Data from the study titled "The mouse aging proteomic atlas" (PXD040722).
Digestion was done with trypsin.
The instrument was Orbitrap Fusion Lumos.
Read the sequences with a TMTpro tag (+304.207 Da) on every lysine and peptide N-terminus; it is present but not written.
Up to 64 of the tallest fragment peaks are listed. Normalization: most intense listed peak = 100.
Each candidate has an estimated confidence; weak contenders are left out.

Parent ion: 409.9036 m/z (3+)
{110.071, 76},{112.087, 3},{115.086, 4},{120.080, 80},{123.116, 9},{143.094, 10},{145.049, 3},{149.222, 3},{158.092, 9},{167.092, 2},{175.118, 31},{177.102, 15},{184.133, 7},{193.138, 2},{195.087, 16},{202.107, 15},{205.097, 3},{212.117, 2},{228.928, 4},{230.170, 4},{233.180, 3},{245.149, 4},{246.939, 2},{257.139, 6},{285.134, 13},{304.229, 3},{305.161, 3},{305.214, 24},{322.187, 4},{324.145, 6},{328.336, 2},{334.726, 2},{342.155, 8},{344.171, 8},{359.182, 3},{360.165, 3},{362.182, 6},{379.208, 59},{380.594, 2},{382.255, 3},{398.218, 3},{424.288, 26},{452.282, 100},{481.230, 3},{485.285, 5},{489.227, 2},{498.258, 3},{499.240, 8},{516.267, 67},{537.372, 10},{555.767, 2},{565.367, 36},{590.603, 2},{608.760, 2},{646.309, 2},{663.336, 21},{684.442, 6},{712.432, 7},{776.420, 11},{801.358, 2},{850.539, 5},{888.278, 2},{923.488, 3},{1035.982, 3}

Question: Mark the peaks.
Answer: 175.118 (y1 +R), 322.187 (y2 +F), 379.208 (y3 +G), 516.267 (y4 +H), 663.336 (y5 +F), 776.420 (y6 +L), 452.282 (b1 +F), 565.367 (b2 +L), 712.432 (b3 +F), 158.092 (y1-NH3), 305.161 (y2-NH3), 362.182 (y3-NH3), 498.258 (y4-H2O), 499.240 (y4-NH3), 646.309 (y5-NH3), 424.288 (a1), 537.372 (a2), 684.442 (a3), 167.092 (int(HG-CO)), 177.102 (int(GF-CO)), 195.087 (int(HG)), 205.097 (int(GF)), 257.139 (int(FH-CO)), 285.134 (int(FH)), 342.155 (int(FHG)), 398.218 (int(LFH)), 489.227 (int(FHGF)), 110.071 (Imm-H), 112.087 (Imm-R-NH3), 120.080 (Imm-F), 305.214 (whole tag)

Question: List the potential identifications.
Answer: FLFHGFR
Confidence: 99%
Runners-up: none

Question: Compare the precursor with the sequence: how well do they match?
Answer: The theoretical value, m/z 409.9034, yields a relative error of +0.4 ppm.

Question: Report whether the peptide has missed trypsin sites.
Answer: Zero missed sites.

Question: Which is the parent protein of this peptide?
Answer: Serine/threonine-protein kinase A-Raf (Araf, P04627), residues 118 to 124.

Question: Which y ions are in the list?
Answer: y1, y2, y3, y4, y5 and y6.